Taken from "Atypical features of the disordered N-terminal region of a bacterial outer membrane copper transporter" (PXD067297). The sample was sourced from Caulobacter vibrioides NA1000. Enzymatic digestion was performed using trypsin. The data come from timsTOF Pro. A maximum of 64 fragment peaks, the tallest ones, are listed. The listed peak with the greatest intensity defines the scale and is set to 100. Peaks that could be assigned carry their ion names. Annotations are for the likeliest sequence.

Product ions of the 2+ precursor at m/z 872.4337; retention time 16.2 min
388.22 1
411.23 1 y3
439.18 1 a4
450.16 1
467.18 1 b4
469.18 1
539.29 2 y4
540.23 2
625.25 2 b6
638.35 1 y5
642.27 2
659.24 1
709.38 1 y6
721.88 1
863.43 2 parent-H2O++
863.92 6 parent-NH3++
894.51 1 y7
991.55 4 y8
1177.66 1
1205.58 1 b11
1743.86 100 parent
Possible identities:
1. TSDYTGQPK(+57.02)AVQTYK, 0.75
Observed mass: 1742.853 Da